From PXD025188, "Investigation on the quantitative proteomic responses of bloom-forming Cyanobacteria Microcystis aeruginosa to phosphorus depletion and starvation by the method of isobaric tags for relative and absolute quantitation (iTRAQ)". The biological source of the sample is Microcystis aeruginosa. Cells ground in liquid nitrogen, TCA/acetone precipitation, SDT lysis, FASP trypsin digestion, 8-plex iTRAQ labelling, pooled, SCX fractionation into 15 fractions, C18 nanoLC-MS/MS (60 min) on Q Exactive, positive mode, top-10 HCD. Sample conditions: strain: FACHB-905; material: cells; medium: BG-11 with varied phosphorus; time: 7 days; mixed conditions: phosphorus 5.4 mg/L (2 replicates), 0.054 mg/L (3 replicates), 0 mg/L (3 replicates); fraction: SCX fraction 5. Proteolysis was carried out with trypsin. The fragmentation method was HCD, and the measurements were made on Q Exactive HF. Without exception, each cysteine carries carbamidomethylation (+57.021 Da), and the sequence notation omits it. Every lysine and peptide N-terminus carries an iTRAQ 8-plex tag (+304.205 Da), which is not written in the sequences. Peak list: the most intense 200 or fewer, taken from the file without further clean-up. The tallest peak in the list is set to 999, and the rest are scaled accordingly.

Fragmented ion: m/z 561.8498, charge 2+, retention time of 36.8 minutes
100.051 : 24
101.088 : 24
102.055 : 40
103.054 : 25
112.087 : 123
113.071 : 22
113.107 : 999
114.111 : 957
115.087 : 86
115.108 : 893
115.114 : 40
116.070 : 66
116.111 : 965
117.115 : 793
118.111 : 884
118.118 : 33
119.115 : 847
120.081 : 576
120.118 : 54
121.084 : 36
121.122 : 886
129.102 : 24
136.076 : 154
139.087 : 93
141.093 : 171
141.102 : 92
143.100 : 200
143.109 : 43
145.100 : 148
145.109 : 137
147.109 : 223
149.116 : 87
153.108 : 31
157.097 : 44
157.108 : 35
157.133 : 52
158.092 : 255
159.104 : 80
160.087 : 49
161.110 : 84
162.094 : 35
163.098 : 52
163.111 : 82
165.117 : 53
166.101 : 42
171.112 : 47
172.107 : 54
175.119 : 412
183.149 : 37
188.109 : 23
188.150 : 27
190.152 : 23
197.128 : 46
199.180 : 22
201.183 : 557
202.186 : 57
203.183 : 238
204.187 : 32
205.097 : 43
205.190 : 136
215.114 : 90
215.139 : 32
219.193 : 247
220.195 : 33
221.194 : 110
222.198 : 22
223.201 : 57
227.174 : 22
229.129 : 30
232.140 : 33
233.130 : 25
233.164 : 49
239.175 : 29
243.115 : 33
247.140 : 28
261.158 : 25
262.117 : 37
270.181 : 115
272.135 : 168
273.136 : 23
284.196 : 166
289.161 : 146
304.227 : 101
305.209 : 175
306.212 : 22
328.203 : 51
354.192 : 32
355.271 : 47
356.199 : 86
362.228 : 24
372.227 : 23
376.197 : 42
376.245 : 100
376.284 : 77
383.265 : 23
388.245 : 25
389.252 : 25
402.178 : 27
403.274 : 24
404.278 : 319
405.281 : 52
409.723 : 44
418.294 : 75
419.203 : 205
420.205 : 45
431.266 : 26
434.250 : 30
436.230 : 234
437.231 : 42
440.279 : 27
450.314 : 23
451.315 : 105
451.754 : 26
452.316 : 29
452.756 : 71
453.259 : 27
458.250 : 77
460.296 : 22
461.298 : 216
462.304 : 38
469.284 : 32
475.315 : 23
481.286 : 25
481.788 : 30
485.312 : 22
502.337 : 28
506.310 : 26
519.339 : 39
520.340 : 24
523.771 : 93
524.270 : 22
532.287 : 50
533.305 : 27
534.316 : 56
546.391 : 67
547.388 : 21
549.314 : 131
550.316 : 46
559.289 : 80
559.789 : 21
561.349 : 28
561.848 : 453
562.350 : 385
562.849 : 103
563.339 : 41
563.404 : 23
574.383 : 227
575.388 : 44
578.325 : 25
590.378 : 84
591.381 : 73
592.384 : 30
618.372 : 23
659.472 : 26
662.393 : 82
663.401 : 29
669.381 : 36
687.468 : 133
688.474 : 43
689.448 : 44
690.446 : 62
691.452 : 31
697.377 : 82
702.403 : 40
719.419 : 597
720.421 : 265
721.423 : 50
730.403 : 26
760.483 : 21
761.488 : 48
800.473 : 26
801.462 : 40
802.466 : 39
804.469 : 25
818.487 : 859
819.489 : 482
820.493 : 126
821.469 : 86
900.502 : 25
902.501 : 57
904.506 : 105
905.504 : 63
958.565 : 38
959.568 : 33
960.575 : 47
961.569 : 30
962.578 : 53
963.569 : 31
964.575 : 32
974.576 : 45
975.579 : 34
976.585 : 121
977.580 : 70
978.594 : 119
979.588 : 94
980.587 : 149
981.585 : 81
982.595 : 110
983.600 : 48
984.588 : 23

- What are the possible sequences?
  {"VGLLFGGR": "secure"}

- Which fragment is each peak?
  175.12 is y1+ | 232.14 is y2+ | 289.16 is y3+ | 436.23 is y4+ | 549.31 is y5+ | 662.39 is y6+ | 719.42 is y7+ | 404.28 is b1+ | 461.30 is b2+ | 574.38 is b3+ | 687.47 is b4+ | 157.11 is y1-H2O+ | 158.09 is y1-NH3+ | 215.11 is y2-NH3+ | 272.14 is y3-NH3+ | 419.20 is y4-NH3+ | 532.29 is y5-NH3+ | 376.28 is a1+ | 546.39 is a3+ | 659.47 is a4+ | 561.85 is prec++ | 262.12 is internal FGG | 284.20 is internal GLL | 431.27 is internal GLLF | 112.09 is Imm-R-NH3 | 113.11 is reporter | 114.11 is reporter | 115.11 is reporter | 115.11 is reporter | 116.11 is reporter | 117.12 is reporter | 118.11 is reporter | 118.12 is reporter | 119.12 is reporter | 120.12 is reporter | 121.12 is reporter | 273.14 is y3-NH3+ M+1 | 405.28 is b1+ M+1 | 420.21 is y4-NH3+ M+1 | 437.23 is y4+ M+1 | 462.30 is b2+ M+1 | 550.32 is y5+ M+1 | 562.35 is prec++ M+1 | 562.85 is prec++ M+2 | 575.39 is b3+ M+1 | 663.40 is y6+ M+1 | 688.47 is b4+ M+1 | 720.42 is y7+ M+1 | 721.42 is y7+ M+2

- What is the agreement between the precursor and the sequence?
  Referenced to the computed m/z of 561.8505, the error is -1.2 ppm.

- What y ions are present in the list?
  y1, y2, y3, y4, y5, y6 and y7.